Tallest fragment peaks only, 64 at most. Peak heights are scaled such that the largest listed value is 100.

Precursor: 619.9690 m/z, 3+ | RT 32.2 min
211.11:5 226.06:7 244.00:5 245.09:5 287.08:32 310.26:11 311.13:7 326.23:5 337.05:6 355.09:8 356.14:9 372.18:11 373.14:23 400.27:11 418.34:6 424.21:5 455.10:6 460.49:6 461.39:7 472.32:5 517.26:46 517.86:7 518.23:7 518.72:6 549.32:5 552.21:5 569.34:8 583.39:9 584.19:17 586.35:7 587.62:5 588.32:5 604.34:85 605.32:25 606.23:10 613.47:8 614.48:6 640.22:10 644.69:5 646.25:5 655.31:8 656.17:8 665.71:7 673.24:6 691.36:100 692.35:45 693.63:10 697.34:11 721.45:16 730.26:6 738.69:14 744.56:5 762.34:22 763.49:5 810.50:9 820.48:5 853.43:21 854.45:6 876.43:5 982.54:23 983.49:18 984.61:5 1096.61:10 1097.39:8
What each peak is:
- 287.08: b3
- 356.14: y3-NH3
- 372.18: a4
- 373.14: y3
- 400.27: b4
- 517.26: y5
- 584.19: b11²⁺
- 586.35: y6-H2O
- 604.34: y6
- 605.32: y6 iso1
- 691.36: y7
- 692.35: y7 iso1
- 762.34: y8
- 763.49: y8 iso1
- 853.43: b8
- 854.45: b8 iso1
- 876.43: y9
- 982.54: b9
- 983.49: b9 iso1
- 1096.61: b10
Candidate: DGNIKPLDENASSGSPTR
Certainty: 99%
Monoisotopic mass: 1856.8864 Da | Precursor error: -0.7 ppm | Neutral mass: 1856.885 Da

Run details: The sample comes from Arabidopsis thaliana. The sample: genotype: DCS6 overexpression (YFP tag); treatment: immunoprecipitation bait DCS6 (YFP tag). The digest was prepared with trypsin. MS instrument: Orbitrap Fusion | fragmentation: HCD. Fragments were measured at unit resolution, so match them within 0.5 m/z.